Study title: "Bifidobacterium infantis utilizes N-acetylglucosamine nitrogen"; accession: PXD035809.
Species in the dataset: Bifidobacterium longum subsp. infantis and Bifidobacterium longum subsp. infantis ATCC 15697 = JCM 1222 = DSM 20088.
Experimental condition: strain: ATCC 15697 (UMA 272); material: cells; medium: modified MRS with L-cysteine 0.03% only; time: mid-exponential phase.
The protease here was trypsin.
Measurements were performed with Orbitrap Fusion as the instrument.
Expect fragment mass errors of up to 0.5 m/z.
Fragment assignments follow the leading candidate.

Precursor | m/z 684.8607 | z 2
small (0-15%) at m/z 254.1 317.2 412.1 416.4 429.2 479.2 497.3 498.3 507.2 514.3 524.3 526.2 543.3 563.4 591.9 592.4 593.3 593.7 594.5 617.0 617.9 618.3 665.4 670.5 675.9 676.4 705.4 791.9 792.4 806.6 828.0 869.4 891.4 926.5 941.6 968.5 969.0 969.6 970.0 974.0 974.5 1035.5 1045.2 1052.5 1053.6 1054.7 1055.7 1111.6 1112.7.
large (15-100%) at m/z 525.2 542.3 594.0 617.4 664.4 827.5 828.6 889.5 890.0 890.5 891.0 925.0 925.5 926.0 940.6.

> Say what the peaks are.
- y3, 317.2
- y4, 416.4
- y5, 563.4
- y6, 664.4
- y7, 827.5
- y8, 940.6
- y9, 1054.7
- y10, 1111.6
- y11^2, 591.9
- b5, 429.2
- b6, 542.3
- b7, 705.4
- b10, 1052.5
- b5-NH3, 412.1
- b6-H2O, 524.3
- b6-NH3, 525.2
- b10-NH3, 1035.5
- a6, 514.3
- a9, 925.5
- parent-H2O^2, 675.9
- b6-NH3 isotope, 526.2
- b6 isotope, 543.3
- y6 isotope, 665.4
- y8 isotope, 941.6
- b10 isotope, 1053.6
- y9 isotope, 1055.7
- y10 isotope, 1112.7

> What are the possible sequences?
- ADAGNIYTFVGLK	0.99

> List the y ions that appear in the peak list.
y3, y4, y5, y6, y7, y8, y9, y10 and y11.

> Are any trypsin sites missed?
No missed sites.

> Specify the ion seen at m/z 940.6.
The peak at m/z 940.6 is the ion y8, which here means the last 8 residues (IYTFVGLK), charge 1+.